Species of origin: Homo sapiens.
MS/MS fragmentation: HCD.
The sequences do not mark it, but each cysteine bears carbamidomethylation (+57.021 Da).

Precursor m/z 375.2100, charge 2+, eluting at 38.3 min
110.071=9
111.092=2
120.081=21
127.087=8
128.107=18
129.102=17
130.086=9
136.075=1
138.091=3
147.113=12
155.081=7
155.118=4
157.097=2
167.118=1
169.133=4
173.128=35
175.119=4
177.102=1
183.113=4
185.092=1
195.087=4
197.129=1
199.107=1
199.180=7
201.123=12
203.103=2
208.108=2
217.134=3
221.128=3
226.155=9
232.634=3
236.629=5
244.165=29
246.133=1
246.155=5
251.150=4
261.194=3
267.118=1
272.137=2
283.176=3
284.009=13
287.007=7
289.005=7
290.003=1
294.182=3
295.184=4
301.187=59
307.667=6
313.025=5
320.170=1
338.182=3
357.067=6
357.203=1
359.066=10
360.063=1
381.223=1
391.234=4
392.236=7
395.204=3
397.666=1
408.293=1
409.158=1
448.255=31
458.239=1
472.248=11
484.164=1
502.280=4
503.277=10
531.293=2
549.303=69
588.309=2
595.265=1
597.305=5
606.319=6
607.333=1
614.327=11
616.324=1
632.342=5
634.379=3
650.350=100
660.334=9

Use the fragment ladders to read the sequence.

The precursor, m/z 375.2100 with charge state 2+, has neutral mass 748.405 Da.

y ladder, starting at 19.018 for water plus a proton, read from the C-terminus:
y1 147.113: +128.095 = K
y2 244.165: +97.052 = P
y3 301.187: +57.022 = G
y4 448.255: +147.068 = F
y5 549.303: +101.048 = T
y6 650.350: +101.047 = T
From the last y ion to the whole peptide (MH+): 99.06 = V

Assigned peptide VTTFGPK, theoretical mass 748.412 Da.

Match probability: 0.90
Explained peaks: [(650.35, "y6"), (549.30, "y5"), (301.19, "y3"), (173.13, "a2"), (448.26, "y4"), (244.17, "y2"), (120.08, "immonium F"), (129.10, "y1-H2O"), (201.12, "b2"), (147.11, "y1"), (226.16, "y2-H2O"), (130.09, "y1-NH3"), (127.09, "GP-CO internal"), (155.08, "GP internal"), (632.34, "y6-H2O"), (183.11, "b2-H2O"), (283.18, "y3-H2O"), (203.10, "TT internal"), (531.29, "y5-H2O"), (185.09, "TT-H2O internal")]